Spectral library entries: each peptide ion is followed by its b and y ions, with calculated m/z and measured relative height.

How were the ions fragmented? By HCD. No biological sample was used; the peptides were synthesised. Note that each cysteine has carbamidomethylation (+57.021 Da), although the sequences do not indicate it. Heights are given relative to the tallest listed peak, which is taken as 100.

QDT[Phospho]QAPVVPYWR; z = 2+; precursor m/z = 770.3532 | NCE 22
175.12:4 <y1>
244.09:4 <b2>
425.11:7 <b3>
553.17:6 <b4>
621.31:100 <y4>
624.20:27 <b5>
720.38:18 <y5>
820.32:5 <b7>
916.50:98 <y7>
919.39:32 <b8>
987.54:15 <y8>
1115.60:5 <y9>

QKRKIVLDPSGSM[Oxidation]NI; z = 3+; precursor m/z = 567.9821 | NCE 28
132.10:12 <y1>
246.14:27 <y2>
377.26:4 <b6²⁺>
393.18:3 <y3>
433.80:6 <b7²⁺>
491.31:33 <b8²⁺>
539.84:2 <b9²⁺>
583.36:13 <b10²⁺>
611.87:25 <b11²⁺>
654.44:1 <b5>
655.38:53 <b12²⁺>
721.32:3 <y7>
728.90:100 <b13²⁺>
753.51:2 <b6>
785.92:67 <b14²⁺>
866.59:2 <b7>
981.62:15 <b8>

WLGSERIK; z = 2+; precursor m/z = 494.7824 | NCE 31
147.11:2 <y1>
273.17:8 <y4²⁺>
300.17:8 <b2>
345.20:2 <y6²⁺>
401.74:4 <y7²⁺>
416.30:3 <y3>
545.34:2 <y4>
632.37:6 <y5>
689.39:100 <y6>
802.48:27 <y7>

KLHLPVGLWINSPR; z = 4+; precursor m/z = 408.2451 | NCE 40
175.12:30 <y1>
197.13:7 <b5³⁺>
242.19:2 <b2>
272.17:30 <y2>
295.19:2 <b5²⁺>
359.20:30 <y3>
373.24:11 <b7²⁺>
379.25:13 <b3>
429.78:6 <b8²⁺>
473.25:100 <y4>
492.33:22 <b4>
586.33:13 <y5>
745.47:19 <b7>
858.56:13 <b8>

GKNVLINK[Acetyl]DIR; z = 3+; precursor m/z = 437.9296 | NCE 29
175.12:21 <y1>
186.12:22 <b2>
256.66:2 <b5²⁺>
287.17:8 <y4²⁺>
288.20:33 <y2>
300.17:8 <b3>
344.19:11 <y5²⁺>
399.24:32 <b4>
400.73:4 <y6²⁺>
403.23:50 <y3>
512.32:55 <b5>
573.34:47 <y4>
625.40:9 <b6>
687.38:100 <y5>
739.45:1 <b7>
800.46:22 <y6>
913.55:2 <y7>

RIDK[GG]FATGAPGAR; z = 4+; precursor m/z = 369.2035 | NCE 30
175.12:19 <y1>
200.62:85 <y4²⁺>
246.16:6 <y2>
270.19:3 <b2>
303.18:77 <y3>
314.18:4 <b4²⁺>
385.22:23 <b3>
387.72:7 <b5²⁺>
400.23:100 <y4>
423.24:3 <b6²⁺>
473.76:4 <b7²⁺>
502.27:4 <b8²⁺>
528.29:9 <y6>
627.36:7 <b4>
629.34:4 <y7>
774.43:4 <b5>
845.46:4 <b6>

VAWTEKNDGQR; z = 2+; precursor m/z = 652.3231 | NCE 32
171.11:20 <b2>
175.12:14 <y1>
303.18:2 <y2>
357.19:13 <b3>
358.19:2 <b6²⁺>
359.19:9 <y6²⁺>
360.20:65 <y3>
423.71:5 <y7²⁺>
458.24:7 <b4>
474.23:35 <y8²⁺>
475.23:13 <y4>
567.27:100 <y9²⁺>
587.28:2 <b5>
589.27:45 <y5>
602.79:64 <y10²⁺>
715.38:1 <b6>
717.36:54 <y6>
846.41:55 <y7>
944.45:8 <b8>
947.45:92 <y8>
1133.53:29 <y9>
1204.57:6 <y10>

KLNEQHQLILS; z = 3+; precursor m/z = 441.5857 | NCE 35
106.05:34 <y1>
110.07:9 <imm(H)>
219.13:9 <y2>
242.19:2 <b2>
375.70:8 <b6²⁺>
439.73:100 <b7²⁺>
485.27:1 <b4>
496.27:42 <b8²⁺>
552.81:4 <b9²⁺>
613.33:1 <b5>
750.39:11 <b6>
878.45:2 <b7>
991.53:2 <b8>